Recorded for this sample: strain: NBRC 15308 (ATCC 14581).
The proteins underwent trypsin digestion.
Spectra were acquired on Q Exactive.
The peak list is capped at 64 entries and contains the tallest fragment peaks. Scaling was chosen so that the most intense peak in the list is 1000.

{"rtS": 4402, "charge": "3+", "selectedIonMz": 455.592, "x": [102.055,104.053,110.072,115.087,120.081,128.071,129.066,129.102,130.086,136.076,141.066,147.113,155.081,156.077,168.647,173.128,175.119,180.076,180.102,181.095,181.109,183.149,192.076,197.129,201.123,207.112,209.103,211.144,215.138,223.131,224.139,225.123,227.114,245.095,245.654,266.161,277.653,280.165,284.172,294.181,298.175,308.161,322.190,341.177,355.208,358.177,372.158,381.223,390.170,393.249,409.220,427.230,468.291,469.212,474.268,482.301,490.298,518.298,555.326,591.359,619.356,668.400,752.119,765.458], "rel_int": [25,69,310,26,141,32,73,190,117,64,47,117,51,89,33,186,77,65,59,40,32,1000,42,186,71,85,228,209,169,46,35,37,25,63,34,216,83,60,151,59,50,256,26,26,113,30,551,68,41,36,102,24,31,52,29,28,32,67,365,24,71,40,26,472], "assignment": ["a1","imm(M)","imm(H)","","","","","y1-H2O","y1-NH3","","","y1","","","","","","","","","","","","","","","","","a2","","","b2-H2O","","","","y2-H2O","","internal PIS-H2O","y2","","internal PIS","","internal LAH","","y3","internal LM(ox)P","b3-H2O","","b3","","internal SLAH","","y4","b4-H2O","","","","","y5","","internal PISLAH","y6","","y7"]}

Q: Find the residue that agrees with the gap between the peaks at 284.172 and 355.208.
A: Taking the difference yields 71.036, in agreement with alanine (A), residue mass 71.037.

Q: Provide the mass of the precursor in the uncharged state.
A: Using (m/z − 1.00728) × 3, the mass is 1363.754 Da.

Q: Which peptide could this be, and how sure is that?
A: ELM(ox)PLPISLAHK
Match probability: 99%

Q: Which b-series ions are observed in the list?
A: b3.

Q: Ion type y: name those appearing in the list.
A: y1, y2, y3, y4, y5, y6 and y7.

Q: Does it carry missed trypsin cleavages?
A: None.

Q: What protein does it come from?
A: S-adenosylmethionine synthase (metK, A0A0B6AEU3), residues 146 to 157.